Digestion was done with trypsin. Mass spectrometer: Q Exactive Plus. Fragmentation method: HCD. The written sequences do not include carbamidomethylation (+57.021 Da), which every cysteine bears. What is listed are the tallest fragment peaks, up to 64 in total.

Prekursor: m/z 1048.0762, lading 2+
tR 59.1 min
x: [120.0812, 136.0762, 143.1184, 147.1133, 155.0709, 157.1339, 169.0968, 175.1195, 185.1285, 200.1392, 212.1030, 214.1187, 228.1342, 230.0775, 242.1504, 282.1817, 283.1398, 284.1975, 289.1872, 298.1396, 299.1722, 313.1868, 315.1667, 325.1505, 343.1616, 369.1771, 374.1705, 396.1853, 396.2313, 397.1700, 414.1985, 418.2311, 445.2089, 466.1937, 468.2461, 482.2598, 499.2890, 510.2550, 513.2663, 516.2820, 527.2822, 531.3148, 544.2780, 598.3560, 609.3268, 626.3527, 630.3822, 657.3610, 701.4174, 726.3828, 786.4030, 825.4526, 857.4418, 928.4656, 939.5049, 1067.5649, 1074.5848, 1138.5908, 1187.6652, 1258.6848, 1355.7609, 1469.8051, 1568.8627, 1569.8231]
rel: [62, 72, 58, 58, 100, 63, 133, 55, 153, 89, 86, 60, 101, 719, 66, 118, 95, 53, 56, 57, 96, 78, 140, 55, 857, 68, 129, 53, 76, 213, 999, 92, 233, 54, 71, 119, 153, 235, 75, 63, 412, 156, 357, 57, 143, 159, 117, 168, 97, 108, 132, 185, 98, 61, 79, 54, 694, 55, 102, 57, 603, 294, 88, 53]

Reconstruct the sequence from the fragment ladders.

For the precursor at m/z 1048.0762 in charge state 2+, the neutral mass is 2094.138 Da.

y ladder, read from the C-terminal end, beginning with water plus a proton (19.018):
y1 147.1133: +128.0955 = K
y3 289.1872: +142.0739 = tentatively A + A
y4 418.2311: +129.0439 = E
y5 531.3148: +113.0837 = L/I
y6 630.3822: +99.0674 = V
y7 701.4174: +71.0352 = A
y(n) 1074.5848: +373.1674 = a gap of unknown composition
y(n) 1187.6652: +113.0804 = L/I
y(n) 1355.7609: +168.0957 = a gap that could be A + P
y(n) 1469.8051: +114.0442 = N
y(n) 1568.8627: +99.0576 = V
Step from the last y ion to MH+: 526.28 = a gap of unknown composition

The b series is read from the N-terminus and starts from a proton (1.007):
b2 230.0775: +229.0702 = a gap that could be D + N
b3 343.1616: +113.0841 = L/I
b4 414.1985: +71.0369 = A
b5 527.2822: +113.0837 = L/I
b6 626.3527: +99.0705 = V

Combined: {229.0702}LALVN{168.0957}L{373.1674}AVLE{142.0739}K. These steps give only the mass of each gap. Any L could be I.

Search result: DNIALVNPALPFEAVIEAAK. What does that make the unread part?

Gap 229.0702 -> DN (229.070)
Gap 168.0957 -> PA (168.090)
Gap 373.1674 -> PFE (373.164)
Gap 142.0739 -> AA (142.074)
Peptide mass: 2094.136 Da (calculated).

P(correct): 0.98
Assigned peaks: b4 414.1985, b3 343.1616, b2 230.0775, y10 1074.5848, y13 1355.7609, b5 527.2822, internal PFEAV 544.2780, y14 1469.8051, b5-NH3 510.2550, internal PFEA 445.2089, b4-NH3 397.1700, internal PFEAVI 657.3610, b6 626.3527, y5 531.3148, a5 499.2890, internal IA 185.1285, b6-NH3 609.3268, a3 315.1667, internal PA 169.0968, internal PFE 374.1705, internal PAL 282.1817, y6 630.3822, y11 1187.6652, internal NI 228.1342, y7 701.4174, internal NIA 299.1722, internal NPA 283.1398, y4 418.2311, y2-H2O 200.1392, y15 1568.8627, internal NP 212.1030, internal IA-CO 157.1339, Imm-F 120.0812, internal VN 214.1187, y1 147.1133, a6 598.3560, y3 289.1872, b3-H2O 325.1505, b4-H2O 396.1853, internal ALV 284.1975